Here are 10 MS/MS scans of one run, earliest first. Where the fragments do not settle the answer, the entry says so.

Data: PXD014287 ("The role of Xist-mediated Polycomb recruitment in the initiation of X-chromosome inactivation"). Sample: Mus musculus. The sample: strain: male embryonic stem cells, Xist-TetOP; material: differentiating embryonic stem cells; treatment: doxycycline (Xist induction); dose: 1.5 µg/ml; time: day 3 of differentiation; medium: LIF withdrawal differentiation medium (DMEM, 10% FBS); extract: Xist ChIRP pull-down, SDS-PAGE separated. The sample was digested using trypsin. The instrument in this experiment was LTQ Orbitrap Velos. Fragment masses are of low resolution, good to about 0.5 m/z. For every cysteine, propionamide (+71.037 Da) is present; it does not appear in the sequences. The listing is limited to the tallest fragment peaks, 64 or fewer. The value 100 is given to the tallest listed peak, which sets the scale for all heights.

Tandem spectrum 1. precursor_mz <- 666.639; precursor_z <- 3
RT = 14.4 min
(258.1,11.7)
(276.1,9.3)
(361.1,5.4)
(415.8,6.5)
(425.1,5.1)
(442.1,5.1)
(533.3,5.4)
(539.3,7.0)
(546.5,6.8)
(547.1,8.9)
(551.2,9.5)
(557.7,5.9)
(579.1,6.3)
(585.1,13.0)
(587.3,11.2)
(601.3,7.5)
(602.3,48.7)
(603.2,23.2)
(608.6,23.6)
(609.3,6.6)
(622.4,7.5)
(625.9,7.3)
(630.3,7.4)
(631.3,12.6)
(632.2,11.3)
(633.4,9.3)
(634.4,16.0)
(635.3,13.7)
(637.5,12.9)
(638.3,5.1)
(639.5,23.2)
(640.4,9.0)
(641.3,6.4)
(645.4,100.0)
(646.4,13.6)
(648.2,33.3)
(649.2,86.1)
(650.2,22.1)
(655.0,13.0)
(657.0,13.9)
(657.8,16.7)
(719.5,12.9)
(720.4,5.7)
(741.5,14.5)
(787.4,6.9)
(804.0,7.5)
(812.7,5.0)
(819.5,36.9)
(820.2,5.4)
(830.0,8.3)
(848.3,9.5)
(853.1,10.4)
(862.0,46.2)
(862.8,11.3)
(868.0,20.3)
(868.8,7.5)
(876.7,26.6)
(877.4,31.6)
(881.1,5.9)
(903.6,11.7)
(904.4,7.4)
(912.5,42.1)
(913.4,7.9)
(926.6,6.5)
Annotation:
258.1 y2-H2O
276.1 y2
361.1 b4
533.3 y4
539.3 y9^2
585.1 y15^3
631.3 b12-H2O^2
645.4 b7
646.4 b7 isotope
719.5 y6
720.4 y6 isotope
741.5 y12^2
819.5 y14^2
848.3 y7
853.1 b16-H2O^2
862.0 b16^2
877.4 y15^2
912.5 y16^2
926.6 b17^2
Match: SSAN[Deamidated]GVKM[Oxidation]ENDESVKEEK (fairly high)
Modifications: deamidation on N4 and oxidation on M8; Explained intensity: 39%; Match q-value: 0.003; Neutral mass: 1996.895 Da

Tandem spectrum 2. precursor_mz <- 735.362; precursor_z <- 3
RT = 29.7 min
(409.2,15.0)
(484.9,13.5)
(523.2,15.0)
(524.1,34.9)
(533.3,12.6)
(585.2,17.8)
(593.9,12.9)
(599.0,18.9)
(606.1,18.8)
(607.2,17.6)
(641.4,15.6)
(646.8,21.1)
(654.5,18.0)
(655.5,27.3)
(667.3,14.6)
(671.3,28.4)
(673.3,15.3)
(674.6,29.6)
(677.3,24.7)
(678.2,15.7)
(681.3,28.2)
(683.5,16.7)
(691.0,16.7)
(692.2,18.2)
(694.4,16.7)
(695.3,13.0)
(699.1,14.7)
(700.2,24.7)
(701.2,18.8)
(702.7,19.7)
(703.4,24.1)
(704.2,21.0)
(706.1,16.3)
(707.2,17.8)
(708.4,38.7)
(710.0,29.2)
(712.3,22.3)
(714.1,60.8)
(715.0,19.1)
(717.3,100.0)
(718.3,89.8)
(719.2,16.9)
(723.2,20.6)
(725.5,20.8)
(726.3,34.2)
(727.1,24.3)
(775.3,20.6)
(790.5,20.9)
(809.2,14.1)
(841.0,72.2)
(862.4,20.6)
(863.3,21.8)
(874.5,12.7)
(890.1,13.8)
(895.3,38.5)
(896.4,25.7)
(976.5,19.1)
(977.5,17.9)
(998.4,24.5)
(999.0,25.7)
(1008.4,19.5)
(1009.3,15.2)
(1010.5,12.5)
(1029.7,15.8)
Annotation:
409.2 y3 or b4
524.1 b5
599.0 b11^2
655.5 b12^2
700.2 y12^2
841.0 y15^2
895.3 y8
896.4 y8 isotope
998.4 y18^2
1008.4 y9
1009.3 y9 isotope
1029.7 b19^2
Match: HAAEN[Deamidated]PGKYNILGTNTIM[Oxidation]DK (low); or HAAENPGKYN[Deamidated]ILGTNTIM[Oxidation]DK (low)
Neutral mass: 2203.064 Da

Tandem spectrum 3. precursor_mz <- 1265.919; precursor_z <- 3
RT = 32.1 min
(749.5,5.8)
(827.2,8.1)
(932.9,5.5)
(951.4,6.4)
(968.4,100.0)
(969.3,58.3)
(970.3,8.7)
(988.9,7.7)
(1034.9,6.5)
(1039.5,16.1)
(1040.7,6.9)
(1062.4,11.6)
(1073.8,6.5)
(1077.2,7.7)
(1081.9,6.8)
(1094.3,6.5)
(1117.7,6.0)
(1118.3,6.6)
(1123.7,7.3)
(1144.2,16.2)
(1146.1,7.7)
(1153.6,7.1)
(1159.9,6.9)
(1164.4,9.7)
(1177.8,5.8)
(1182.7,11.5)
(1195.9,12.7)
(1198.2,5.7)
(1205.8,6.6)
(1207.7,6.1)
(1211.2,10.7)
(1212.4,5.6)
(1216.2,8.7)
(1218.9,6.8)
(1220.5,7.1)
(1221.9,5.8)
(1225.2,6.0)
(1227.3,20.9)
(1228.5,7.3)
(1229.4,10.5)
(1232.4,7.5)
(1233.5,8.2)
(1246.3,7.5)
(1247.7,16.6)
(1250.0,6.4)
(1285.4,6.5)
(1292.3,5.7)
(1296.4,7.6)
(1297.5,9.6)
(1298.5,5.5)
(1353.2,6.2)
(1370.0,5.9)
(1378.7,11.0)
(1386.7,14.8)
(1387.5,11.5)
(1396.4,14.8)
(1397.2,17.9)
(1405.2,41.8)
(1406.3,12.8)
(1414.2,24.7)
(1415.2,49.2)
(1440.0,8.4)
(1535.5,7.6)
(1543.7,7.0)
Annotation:
932.9 b19^2
968.4 y9
969.3 y9 isotope
1039.5 y10
1062.4 b21^2
1144.2 y22^2
1164.4 b13-NH3
1227.3 y12
1228.5 y12 isotope
1250.0 y24^2
1296.4 b14
1378.7 b28^2
1405.2 b29-H2O^2
1414.2 b29^2
1543.7 y16
Match: GSGSSPQLANNPADPDREAEEESASASTAPPEGTQLAR selected as M+1 (fairly high)
Modifications: none; Explained intensity: 44%; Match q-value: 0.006; Neutral mass: 3794.735 Da (M+1 peak)

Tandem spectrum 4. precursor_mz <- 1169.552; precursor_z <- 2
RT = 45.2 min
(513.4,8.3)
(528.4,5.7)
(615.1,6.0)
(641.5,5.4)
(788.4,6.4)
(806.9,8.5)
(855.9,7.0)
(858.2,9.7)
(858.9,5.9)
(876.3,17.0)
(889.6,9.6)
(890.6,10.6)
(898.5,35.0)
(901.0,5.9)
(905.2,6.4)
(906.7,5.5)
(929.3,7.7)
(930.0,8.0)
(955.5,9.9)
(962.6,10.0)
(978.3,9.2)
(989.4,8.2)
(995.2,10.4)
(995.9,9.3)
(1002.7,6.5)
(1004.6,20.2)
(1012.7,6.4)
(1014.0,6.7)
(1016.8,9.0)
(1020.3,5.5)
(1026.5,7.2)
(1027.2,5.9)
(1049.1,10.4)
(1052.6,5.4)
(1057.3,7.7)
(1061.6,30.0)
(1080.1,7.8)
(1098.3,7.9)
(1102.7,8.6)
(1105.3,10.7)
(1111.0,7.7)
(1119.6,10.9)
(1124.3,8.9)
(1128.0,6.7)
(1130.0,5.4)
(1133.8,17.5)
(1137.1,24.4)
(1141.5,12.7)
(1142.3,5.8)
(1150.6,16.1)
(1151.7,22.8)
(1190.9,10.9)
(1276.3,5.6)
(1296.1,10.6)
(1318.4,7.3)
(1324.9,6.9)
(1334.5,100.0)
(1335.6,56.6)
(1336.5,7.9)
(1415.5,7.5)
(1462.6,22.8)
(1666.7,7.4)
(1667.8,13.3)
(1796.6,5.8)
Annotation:
788.4 y6-H2O
858.2 b8-H2O
876.3 b8
889.6 y16-H2O^2
898.5 y16^2
989.4 y8-NH3
1004.6 y18^2 or b9
1052.6 y19-H2O^2
1061.6 y19^2
1150.6 y10
1334.5 y12
1335.6 y12 isotope
1415.5 b14-H2O
1462.6 y13
1666.7 y15
Match: SENPDEGFKPSSGTVQELNFR (fairly high)
Modifications: none; Explained intensity: 45%; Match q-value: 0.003; Neutral mass: 2337.089 Da

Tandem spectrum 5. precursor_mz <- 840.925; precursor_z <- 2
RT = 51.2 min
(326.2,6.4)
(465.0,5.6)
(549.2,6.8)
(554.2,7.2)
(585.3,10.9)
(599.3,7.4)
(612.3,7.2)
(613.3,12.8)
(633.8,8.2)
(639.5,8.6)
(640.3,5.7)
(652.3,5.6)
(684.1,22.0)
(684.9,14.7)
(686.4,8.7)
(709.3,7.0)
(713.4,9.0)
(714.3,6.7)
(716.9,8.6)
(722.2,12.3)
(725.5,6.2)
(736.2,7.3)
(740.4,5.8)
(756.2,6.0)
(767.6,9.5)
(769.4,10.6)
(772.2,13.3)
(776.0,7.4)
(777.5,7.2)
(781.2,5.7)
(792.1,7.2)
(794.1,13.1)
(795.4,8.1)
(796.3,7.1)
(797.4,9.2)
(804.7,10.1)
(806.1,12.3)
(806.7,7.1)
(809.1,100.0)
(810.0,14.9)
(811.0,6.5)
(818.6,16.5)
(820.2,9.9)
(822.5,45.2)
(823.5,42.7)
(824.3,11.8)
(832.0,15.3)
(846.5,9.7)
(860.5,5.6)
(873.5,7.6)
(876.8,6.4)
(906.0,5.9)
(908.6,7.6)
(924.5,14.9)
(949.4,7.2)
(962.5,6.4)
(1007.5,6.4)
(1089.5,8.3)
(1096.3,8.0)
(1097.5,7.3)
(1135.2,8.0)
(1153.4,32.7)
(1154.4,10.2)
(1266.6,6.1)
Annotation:
585.3 y4 or b6
633.8 y10^2
722.2 y5
832.0 precursor-H2O^2
949.4 y7
1153.4 y9
1154.4 y9 isotope
1266.6 y10
Match: ALETLGFLNHYQM[Oxidation]K (high)
Modifications: oxidation on M13; Explained intensity: 14%; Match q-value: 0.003; Neutral mass: 1679.835 Da

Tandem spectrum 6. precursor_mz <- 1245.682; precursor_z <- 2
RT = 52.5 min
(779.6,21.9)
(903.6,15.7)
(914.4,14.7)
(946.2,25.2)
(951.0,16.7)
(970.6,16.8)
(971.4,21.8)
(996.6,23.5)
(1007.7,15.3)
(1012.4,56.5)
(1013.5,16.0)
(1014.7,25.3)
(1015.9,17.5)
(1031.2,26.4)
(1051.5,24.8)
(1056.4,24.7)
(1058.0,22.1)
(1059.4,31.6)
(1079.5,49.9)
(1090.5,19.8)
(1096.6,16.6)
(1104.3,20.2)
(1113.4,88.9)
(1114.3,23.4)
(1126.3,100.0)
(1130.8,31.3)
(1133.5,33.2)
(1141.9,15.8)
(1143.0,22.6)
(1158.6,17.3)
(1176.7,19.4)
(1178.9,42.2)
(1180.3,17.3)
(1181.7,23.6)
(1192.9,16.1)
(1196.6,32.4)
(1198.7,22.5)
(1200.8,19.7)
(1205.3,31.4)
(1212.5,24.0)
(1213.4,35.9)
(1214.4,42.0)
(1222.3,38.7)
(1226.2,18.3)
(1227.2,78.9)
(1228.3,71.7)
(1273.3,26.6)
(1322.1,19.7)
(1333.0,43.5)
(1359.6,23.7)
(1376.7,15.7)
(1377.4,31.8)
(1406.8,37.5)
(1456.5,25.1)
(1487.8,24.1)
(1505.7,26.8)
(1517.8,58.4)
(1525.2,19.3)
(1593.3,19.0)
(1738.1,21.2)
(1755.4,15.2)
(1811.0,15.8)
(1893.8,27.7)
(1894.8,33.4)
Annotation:
1012.4 y10
1013.5 y10 isotope
1059.4 b12-H2O
1113.4 y11
1114.3 y11 isotope
1212.5 y12
1376.7 b15
1893.8 y19
1894.8 y19 isotope
Match: APVSAGLPAVTITVVTPEPASSAPEK selected as M+1 (low)
Neutral mass: 2489.349 Da (M+1 peak)

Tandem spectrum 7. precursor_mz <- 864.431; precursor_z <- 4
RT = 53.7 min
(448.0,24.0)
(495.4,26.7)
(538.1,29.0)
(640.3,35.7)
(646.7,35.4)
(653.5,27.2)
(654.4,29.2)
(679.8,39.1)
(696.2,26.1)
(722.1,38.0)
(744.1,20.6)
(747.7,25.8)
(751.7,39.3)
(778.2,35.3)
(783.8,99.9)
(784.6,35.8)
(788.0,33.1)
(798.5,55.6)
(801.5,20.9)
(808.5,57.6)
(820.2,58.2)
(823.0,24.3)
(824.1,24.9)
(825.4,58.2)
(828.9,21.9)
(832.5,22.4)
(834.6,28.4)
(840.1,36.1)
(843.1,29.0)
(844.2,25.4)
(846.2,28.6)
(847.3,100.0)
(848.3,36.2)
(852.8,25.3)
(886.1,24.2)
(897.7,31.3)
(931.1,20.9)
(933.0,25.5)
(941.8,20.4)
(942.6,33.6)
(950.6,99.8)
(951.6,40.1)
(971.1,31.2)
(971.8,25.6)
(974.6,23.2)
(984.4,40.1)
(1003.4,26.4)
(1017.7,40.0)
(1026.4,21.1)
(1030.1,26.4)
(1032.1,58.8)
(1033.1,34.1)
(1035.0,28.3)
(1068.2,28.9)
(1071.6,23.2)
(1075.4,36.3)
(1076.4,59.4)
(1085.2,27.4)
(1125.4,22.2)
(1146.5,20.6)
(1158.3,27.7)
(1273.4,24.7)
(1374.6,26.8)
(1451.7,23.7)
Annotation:
495.4 b5
778.2 b14^2
843.1 y14^2
933.0 b25^3
950.6 y17^2
1030.1 b28^3
1032.1 y18^2
1146.5 y20^2 or b11-NH3
1374.6 y24^2 or b13-NH3
Match: GLKPVPDDEVIDLYGGTQHIPLYQM[Oxidation]SGFYGK selected as M+1 (fairly high)
Modifications: oxidation on M25; Explained intensity: 16%; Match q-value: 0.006; Neutral mass: 3453.695 Da (M+1 peak)

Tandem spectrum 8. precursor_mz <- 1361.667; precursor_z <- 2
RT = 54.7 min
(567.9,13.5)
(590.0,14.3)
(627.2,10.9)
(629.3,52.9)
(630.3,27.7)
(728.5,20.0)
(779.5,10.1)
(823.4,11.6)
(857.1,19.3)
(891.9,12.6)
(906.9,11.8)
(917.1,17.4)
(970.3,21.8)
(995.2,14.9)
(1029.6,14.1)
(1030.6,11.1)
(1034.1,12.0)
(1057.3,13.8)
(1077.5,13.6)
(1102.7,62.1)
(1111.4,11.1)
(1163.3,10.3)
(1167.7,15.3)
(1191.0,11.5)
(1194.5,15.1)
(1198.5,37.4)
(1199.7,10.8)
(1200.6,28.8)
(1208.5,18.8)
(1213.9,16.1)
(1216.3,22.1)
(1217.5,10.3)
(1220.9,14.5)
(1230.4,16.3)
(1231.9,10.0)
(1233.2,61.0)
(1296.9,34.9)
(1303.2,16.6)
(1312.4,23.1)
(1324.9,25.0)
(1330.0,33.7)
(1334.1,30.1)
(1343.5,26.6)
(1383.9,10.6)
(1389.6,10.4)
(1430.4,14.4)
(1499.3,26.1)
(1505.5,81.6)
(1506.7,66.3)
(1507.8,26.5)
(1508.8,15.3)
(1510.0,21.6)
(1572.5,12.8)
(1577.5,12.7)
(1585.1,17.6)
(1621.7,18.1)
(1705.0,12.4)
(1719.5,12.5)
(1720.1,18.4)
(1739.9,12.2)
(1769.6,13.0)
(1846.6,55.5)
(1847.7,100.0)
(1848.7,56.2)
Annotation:
629.3 y5
630.3 y5 isotope
728.5 y6
857.1 b7-H2O
970.3 y8
1102.7 y18^2
1198.5 b10-H2O
1199.7 b10-H2O isotope
1216.3 b10
1217.5 b10 isotope
1230.4 y10
1296.9 y21^2
1505.5 y12
1506.7 y12 isotope
1621.7 b13-NH3
1846.6 y15
Match: EKPYFPIPEDCTFIQNVPLEDR selected as M+1 (fairly high)
Modifications: only the fixed ones; Explained intensity: 37%; Neutral mass: 2721.319 Da (M+1 peak)

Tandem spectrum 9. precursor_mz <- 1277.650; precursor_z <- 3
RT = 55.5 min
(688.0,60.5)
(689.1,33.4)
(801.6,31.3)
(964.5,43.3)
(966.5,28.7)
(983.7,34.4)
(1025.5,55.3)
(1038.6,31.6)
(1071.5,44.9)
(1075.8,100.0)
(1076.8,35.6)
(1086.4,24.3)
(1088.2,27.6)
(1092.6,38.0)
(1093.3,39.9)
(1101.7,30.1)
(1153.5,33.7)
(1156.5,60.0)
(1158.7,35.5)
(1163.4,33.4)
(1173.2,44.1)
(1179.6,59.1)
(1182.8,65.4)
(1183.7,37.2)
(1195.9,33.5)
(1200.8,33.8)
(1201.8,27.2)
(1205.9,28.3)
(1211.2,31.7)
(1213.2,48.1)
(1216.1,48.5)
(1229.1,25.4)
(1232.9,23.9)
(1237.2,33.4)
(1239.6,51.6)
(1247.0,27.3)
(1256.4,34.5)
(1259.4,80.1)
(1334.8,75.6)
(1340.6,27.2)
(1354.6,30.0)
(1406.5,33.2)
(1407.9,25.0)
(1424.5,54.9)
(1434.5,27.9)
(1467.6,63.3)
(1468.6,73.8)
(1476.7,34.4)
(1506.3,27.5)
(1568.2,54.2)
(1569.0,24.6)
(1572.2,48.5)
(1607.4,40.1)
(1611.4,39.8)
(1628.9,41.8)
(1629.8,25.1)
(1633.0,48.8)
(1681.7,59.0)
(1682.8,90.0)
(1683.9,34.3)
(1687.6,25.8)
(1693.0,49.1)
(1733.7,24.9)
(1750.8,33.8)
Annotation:
688.0 y6
689.1 y6 isotope
801.6 y7
964.5 y8
1025.5 y18^2
1075.8 y19^2
1092.6 b20^2 or y9
1156.5 b21^2
1158.7 y31^3
1163.4 y10
1182.8 y21^2
1213.2 b22^2
1239.6 y22^2
1334.8 b24^2
1354.6 b12
1406.5 y12
1434.5 b26^2
1467.6 b13
1568.2 y28^2
1572.2 b28^2
1628.9 b29^2
1681.7 b15
1693.0 b30^2
Match: IDEPLEGSEDRIITITGTQDQIQN[Deamidated]AQYLLQNSVK (medium); or IDEPLEGSEDRIITITGTQDQIQ[Deamidated]NAQYLLQNSVK (very low)
Neutral mass: 3829.928 Da

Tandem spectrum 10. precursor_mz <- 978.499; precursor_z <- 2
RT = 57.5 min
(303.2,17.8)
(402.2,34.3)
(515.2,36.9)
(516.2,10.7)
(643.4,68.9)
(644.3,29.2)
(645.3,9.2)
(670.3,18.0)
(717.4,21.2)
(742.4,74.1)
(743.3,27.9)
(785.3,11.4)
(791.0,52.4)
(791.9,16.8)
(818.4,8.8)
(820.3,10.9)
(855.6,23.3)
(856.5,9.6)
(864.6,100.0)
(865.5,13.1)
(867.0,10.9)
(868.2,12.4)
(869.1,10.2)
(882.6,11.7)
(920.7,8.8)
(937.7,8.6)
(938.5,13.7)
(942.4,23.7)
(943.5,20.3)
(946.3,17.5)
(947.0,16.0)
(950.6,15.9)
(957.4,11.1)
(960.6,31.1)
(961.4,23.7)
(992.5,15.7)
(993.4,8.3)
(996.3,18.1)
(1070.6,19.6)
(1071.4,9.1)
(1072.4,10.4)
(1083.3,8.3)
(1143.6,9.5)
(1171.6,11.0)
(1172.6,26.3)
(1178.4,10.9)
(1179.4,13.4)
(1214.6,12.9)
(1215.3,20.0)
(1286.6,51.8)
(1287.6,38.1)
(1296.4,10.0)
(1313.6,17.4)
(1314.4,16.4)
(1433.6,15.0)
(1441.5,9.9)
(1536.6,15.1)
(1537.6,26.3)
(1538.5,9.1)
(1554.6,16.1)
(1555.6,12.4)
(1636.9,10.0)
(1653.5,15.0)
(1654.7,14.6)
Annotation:
303.2 y2
402.2 y3
515.2 y4
516.2 y4 isotope
643.4 y5
644.3 y5 isotope
670.3 b5
717.4 y12^2
742.4 y6
743.3 y6 isotope
785.3 b6
791.0 y13^2
855.6 y7
856.5 y7 isotope
864.6 y14^2
1070.6 y9
1171.6 y10
1214.6 b10
1286.6 y11
1287.6 y11 isotope
1313.6 b11
1314.4 b11 isotope
1537.6 b13-NH3
1538.5 b13-NH3 isotope
1636.9 b14-NH3
Match: EVFFM[Oxidation]N[Deamidated]TQSIVQLVQR (fairly high)
Modifications: oxidation on M5 and deamidation on N6; Explained intensity: 58%; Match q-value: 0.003; Neutral mass: 1954.983 Da